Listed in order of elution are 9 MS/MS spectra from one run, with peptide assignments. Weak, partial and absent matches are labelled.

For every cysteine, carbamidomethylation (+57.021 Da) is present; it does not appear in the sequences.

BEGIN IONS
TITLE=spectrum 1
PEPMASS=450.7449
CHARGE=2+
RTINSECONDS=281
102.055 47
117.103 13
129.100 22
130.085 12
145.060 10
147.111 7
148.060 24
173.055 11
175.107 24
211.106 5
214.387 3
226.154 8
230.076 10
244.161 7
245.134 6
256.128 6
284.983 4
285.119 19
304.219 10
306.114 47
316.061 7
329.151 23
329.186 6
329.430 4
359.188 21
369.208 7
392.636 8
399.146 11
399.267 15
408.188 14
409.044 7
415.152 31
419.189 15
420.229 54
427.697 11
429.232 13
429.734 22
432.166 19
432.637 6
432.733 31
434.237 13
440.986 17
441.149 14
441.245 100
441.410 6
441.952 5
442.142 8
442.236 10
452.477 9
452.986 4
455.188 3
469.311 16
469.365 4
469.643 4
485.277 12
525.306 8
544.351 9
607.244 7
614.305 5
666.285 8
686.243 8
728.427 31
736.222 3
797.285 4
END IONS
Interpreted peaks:
- y1, 147.111
- y2, 244.161
- y4, 469.311
- y7, 728.427
- b1, 173.055
- b2, 230.076
- b4, 432.166
- y1-18, 129.100
- y1-17, 130.085
- y2-18, 226.154
- a1, 145.060
- Imm-E, 102.055
Best match: [Carbamyl]-EGTTPKPK - outside chance, 35%

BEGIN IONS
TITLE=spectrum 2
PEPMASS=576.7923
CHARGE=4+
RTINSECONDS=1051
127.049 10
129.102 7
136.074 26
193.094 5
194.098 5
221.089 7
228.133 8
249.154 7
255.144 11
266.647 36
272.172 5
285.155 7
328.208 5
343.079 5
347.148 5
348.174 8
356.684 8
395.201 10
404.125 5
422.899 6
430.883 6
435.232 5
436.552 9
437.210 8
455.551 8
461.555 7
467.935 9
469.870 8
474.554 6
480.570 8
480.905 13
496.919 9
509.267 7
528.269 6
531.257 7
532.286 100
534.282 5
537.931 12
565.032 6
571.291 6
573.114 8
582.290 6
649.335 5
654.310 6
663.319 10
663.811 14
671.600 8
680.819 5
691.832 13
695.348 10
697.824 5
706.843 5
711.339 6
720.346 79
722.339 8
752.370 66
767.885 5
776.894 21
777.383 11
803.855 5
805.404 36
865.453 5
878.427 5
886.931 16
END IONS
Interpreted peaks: no assignments
Best match: unidentified

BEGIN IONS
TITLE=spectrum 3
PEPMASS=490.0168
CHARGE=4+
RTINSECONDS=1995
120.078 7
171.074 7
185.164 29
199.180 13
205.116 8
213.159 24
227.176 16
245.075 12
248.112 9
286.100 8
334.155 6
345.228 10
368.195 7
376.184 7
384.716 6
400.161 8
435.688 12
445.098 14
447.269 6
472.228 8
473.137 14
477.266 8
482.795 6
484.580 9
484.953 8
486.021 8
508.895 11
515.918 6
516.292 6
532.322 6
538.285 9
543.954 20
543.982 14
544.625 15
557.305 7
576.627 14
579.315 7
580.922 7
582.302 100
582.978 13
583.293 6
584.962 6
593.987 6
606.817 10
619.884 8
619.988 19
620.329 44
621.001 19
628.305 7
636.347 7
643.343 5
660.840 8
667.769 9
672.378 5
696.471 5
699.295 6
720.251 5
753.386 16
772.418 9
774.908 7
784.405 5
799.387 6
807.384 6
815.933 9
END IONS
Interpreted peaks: no assignments
Best match: no peptide assigned

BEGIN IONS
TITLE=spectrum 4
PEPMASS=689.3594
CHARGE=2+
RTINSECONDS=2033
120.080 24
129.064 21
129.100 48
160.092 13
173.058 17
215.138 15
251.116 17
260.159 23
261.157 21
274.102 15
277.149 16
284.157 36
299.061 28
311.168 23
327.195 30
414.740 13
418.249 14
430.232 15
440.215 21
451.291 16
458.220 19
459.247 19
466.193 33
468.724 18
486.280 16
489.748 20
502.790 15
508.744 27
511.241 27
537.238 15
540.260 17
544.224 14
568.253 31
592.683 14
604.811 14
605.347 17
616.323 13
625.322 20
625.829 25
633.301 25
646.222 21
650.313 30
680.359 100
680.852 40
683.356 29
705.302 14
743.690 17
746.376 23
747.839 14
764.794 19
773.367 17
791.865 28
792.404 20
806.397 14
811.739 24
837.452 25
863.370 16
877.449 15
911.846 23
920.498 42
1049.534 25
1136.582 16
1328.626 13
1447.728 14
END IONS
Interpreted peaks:
- y5, 605.347
- y8, 920.498
- y9, 1049.534
- y10, 1136.582
- y11(2+), 625.322
- b2, 129.064
- b5, 458.220
- b8, 773.367
- y1-18, 129.100
- y11-18(2+), 616.323
- b4-18, 311.168
- b5-18, 440.215
- parent-18(2+), 680.359
- parent-17(2+), 680.852
- internal LHAH, 459.247
- y11(2+)+i, 625.829
Best match: GALSELSDLHAHK - favoured, 70%

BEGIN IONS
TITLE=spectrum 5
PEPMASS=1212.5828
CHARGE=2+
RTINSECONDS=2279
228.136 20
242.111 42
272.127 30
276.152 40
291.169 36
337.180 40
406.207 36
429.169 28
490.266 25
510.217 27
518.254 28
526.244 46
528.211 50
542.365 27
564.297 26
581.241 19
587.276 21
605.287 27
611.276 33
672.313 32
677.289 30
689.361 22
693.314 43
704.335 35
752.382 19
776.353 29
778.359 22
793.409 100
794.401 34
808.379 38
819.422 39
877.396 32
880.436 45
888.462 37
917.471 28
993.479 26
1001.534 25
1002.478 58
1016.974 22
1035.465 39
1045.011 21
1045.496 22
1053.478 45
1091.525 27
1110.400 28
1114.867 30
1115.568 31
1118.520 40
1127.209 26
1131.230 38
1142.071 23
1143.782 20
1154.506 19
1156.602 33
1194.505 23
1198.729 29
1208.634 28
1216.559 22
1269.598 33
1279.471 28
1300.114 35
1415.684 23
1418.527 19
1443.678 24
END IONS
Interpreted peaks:
- y3, 276.152
- y5, 526.244
- y8, 793.409
- y9, 880.436
- y13, 1208.634
- b5, 510.217
- b9, 808.379
- b12, 1053.478
- b13, 1216.559
- b16, 1443.678
- b3-18, 272.127
- b8-18, 677.289
- b10-18, 877.396
- b12-18, 1035.465
- internal SPG, 242.111
- internal PGLSYS, 605.287
Best match: TTSGYAGGLSSAYGGLTSPGLSYSLG - probable, 90%

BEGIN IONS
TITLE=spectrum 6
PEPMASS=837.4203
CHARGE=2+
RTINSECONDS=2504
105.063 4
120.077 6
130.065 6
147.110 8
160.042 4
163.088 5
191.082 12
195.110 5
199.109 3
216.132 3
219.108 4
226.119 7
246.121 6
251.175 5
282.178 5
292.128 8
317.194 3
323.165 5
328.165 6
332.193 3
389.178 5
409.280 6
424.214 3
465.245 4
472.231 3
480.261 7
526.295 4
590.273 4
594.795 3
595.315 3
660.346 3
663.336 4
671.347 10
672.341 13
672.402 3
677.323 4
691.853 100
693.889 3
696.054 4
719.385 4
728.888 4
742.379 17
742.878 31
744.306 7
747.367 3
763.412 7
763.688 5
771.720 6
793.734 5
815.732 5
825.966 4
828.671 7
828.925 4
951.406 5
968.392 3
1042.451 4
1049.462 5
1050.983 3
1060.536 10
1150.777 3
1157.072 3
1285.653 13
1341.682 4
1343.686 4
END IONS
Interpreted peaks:
- y6, 763.412
- y9, 1060.536
- y10(2+), 594.795
- y11, 1285.653
- y12(2+), 691.853
- y13(2+), 742.379
- b1, 191.082
- b2, 292.128
- b3, 389.178
- a1, 163.088
- internal TPPQ, 424.214
Best match: [Carbamyl]-FTPPQPAEPWSFVK - uncertain, 40%

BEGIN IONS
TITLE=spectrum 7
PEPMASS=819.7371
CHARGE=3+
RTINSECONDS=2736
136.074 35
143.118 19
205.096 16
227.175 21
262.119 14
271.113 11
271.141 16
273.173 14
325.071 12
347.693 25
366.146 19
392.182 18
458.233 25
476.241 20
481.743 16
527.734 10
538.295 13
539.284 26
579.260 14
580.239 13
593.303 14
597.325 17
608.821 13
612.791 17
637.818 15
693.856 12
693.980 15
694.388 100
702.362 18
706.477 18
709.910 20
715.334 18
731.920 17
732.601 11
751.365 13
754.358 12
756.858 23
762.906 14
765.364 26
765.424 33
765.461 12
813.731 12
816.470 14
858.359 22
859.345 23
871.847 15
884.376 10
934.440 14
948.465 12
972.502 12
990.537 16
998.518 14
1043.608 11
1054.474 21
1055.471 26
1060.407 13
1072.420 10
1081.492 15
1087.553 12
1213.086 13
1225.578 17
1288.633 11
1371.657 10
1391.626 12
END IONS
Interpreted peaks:
- y5, 597.325
- y6, 694.388
- y6(2+), 347.693
- y7, 765.424
- y13(2+), 702.362
- b2, 271.141
- b5, 580.239
- b7, 858.359
- b9, 1054.474
- b9(2+), 527.734
- b11(2+), 612.791
- b12, 1371.657
- b14(2+), 765.364
- y13-17(2+), 693.856
- b14-17(2+), 756.858
- parent-18(3+), 813.731
- internal GFG, 262.119
- Imm-Y, 136.074
- b9+i, 1055.471
Best match: [Carbamyl]-LNDGHFMPVLGFGTYAPPEVPR - outside chance, 30%

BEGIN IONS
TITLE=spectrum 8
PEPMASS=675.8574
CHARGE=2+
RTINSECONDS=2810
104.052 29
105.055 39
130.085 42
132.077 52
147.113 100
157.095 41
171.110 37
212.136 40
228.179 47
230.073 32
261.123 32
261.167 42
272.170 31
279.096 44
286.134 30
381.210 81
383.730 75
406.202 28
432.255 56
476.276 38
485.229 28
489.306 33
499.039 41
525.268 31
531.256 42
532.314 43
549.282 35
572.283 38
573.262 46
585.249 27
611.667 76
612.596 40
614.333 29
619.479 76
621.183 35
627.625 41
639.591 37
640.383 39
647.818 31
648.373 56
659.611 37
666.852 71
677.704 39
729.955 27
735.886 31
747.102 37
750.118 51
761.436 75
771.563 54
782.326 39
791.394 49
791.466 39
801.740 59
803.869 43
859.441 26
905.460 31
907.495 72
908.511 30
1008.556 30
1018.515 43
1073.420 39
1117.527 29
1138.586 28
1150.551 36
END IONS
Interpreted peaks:
- y1, 147.113
- y3, 432.255
- y7, 907.495
- y8, 1008.556
- b9, 1018.515
- y1-17, 130.085
- b5-18, 573.262
- parent-18(2+), 666.852
Best match: [Carbamyl]-GLETFSQLVWK - uncertain, 50%

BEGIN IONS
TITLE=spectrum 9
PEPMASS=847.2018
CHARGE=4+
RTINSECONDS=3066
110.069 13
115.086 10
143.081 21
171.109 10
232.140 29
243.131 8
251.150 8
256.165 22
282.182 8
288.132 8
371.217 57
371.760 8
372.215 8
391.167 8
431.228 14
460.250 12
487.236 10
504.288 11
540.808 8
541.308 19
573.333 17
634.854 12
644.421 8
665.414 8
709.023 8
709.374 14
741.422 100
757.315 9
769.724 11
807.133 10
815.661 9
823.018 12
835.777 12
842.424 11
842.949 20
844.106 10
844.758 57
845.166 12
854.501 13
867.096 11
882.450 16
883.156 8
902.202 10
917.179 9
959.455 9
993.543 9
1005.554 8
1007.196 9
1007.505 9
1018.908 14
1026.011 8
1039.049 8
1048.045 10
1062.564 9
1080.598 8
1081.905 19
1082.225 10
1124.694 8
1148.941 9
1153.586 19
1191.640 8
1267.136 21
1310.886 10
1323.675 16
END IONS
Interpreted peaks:
- y2, 232.140
- y4, 460.250
- y5, 573.333
- y7, 741.422
- y7(2+), 371.217
- y8, 854.501
- y10, 1080.598
- y10(2+), 540.808
- y19(2+), 1062.564
- y29(3+), 1081.905
- b1, 143.081
- b2, 256.165
- b9, 1005.554
- b10, 1191.640
- b18(2+), 1048.045
- b20(2+), 1153.586
- b22(3+), 844.758
- b23(3+), 882.450
- y23-18(2+), 1267.136
- b18-18(2+), 1039.049
- a1, 115.086
- parent-17(4+), 842.949
- internal LE, 243.131
- internal LH, 251.150
- internal IPA, 282.182
- Imm-H, 110.069
Best match: [Carbamyl]-VLLSLEHGLWAPNLHFHSPNPEIPALLDGR - outside chance, 35%

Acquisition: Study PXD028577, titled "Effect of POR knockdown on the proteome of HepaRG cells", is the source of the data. This sample is of Homo sapiens origin. Sample conditions: strain: HepaRG; material: differentiated HepaRG cells. Proteolytic enzyme: trypsin. Run on 6550 iFunnel Q-TOF LC/MS.